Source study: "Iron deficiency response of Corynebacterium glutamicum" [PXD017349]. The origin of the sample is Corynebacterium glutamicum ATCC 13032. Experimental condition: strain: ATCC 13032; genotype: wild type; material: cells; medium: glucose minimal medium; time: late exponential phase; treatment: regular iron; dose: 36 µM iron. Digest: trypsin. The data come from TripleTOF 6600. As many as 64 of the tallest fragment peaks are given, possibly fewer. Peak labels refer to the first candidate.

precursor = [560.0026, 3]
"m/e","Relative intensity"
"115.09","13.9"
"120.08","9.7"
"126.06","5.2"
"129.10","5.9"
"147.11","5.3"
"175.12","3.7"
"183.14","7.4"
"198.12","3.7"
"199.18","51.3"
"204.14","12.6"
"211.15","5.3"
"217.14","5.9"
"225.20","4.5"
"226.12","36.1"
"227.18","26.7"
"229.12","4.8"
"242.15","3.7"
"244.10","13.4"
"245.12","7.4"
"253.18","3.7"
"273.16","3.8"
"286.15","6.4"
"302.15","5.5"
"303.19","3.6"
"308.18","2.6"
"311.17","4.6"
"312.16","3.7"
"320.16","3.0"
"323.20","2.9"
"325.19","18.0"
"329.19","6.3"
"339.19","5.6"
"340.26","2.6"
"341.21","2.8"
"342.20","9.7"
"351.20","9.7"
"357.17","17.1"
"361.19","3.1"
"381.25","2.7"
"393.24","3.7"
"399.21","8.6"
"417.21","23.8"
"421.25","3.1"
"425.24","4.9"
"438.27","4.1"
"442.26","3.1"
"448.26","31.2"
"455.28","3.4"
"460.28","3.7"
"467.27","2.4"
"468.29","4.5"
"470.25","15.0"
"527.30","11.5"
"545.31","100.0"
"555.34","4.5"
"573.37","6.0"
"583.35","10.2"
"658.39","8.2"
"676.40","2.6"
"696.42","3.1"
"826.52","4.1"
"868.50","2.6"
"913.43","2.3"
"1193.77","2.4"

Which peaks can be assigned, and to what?
120.08 F immonium | 129.10 y(1)-H2O | 147.11 y(1) | 198.12 internal PQ-CO | 199.18 a(2) | 204.14 y(2) | 211.15 internal LP | 226.12 internal PQ | 227.18 b(2) | 302.15 internal PFG | 325.19 internal PQV | 340.26 b(3) | 351.20 y(3) | 438.27 internal PQVL | 448.26 y(4) | 527.30 y(10)^2 | 545.31 y(5) | 658.39 y(6) | 696.42 b(7) | 868.50 y(8)-NH3

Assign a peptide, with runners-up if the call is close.
IILLDGAPQVLPPFGK
Match confidence: 0.99

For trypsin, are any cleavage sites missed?
No site was missed.

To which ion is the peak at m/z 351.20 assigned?
The ion at m/z 351.20 is y(3), corresponding to the last 3 residues (FGK), charge 1+.

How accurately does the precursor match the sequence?
Error -0.3 ppm vs. calculated m/z 560.0028.

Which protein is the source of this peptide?
NADH:ubiquinone reductase (non-electrogenic) (Cgl1465, Q79VG1), residues 209 to 224.